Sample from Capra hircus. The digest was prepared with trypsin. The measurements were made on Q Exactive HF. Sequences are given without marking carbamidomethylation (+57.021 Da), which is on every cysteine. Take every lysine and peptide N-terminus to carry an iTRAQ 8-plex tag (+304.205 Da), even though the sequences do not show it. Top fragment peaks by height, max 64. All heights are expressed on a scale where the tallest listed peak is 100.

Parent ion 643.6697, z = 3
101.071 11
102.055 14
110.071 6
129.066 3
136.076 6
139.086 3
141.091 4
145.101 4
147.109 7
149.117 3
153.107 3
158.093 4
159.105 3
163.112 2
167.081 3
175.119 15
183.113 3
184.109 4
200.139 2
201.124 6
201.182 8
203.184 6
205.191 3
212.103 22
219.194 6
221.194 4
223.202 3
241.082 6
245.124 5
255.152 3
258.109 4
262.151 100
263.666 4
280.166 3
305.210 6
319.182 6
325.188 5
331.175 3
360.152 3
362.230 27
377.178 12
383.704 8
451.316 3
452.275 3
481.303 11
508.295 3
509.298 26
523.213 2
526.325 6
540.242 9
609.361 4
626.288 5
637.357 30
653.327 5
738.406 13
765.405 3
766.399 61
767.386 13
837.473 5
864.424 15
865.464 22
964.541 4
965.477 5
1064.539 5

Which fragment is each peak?
175.119 → y1
262.151 → y2
377.178 → y3
540.242 → y4
653.327 → y5
864.424 → y7
965.477 → y8
1064.539 → y9
362.230 → b1
509.298 → b2
637.357 → b3
766.399 → b4
865.464 → b5
964.541 → b6
158.093 → y1-NH3
245.124 → y2-NH3
360.152 → y3-NH3
523.213 → y4-NH3
481.303 → a2
609.361 → a3
738.406 → a4
837.473 → a5
183.113 → VT-H2O internal
184.109 → PN-CO internal
201.124 → VT internal
212.103 → PN internal
258.109 → QE internal
325.188 → PNI internal
101.071 → immonium Q
102.055 → immonium E
136.076 → immonium Y

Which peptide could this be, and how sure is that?
GFQEVVTPNIYN(+0.98)SR (0.99)